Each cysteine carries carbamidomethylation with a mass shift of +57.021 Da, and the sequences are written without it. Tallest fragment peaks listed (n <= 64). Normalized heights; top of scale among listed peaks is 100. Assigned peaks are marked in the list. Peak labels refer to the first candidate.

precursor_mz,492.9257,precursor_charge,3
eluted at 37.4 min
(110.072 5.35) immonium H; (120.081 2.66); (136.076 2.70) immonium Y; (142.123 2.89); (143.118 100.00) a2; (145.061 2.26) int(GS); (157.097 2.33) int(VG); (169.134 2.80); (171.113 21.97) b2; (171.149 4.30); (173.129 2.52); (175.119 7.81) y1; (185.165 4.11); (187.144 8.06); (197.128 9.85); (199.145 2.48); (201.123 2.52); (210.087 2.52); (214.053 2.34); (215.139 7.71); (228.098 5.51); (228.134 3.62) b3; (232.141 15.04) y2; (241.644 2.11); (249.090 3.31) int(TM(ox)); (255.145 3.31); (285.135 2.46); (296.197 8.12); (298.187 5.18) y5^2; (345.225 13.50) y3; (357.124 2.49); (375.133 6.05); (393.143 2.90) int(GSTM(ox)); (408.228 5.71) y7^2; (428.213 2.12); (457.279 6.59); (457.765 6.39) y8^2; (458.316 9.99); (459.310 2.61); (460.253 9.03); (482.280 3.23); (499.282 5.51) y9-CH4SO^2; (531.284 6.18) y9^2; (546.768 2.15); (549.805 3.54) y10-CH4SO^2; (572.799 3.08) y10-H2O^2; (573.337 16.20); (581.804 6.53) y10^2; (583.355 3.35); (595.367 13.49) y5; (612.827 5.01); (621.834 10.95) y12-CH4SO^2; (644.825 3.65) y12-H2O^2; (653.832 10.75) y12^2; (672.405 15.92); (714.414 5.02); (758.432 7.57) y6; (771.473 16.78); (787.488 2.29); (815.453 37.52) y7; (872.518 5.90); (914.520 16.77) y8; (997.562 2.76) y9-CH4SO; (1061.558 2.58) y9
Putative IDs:
* GLGSTM(ox)VGYHLIGR: 99%
Mods: oxidation on M6
Calculated monoisotopic mass: 1475.7555 Da
Bonds covered: 11 of 13
Source protein: Oxidoreductase (FRAAL0401, Q0RTM2)
Measured neutral mass: 1475.755 Da
Order not shown by the fragments: G1-L2, H10-L11

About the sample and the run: Species: Frankia alni ACN14a. Protein digestion was performed with trypsin. The measurements were made on Q Exactive.